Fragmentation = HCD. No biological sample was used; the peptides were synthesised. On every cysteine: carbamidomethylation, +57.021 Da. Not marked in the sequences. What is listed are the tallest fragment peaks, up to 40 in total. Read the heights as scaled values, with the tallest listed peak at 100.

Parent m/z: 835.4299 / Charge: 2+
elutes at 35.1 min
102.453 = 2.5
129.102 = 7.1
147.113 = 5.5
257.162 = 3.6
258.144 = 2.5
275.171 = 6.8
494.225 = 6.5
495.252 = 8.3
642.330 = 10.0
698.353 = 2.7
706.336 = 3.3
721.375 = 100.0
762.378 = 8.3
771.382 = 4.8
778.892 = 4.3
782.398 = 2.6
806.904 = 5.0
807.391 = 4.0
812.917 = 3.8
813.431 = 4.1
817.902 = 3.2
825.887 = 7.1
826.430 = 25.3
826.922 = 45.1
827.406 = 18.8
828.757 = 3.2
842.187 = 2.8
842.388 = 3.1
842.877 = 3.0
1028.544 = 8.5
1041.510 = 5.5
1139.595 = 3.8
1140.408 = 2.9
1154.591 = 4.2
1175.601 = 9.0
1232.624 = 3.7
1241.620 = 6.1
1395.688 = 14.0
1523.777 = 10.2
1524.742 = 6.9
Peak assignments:
147.113,y1
275.171,y2
495.252,y4
642.330,y5
1041.510,y8
1154.591,y9
1241.620,y10
721.375,y12(2+)
778.892,y13(2+)
1028.544,b9
1175.601,b10
1232.624,b11
1395.688,b12
698.353,b12(2+)
762.378,b13(2+)
129.102,y1-H2O
257.162,y2-H2O
258.144,y2-NH3
826.430,precursor-H2O(2+)
826.922,precursor-NH3(2+)
Top hit: IDSLSLNREFGYQK
Match probability: 0.99
Monoisotopic mass: 1668.8471 Da; Explained intensity: 73%; Bonds covered: 10 of 13; Neutral mass: 1668.845 Da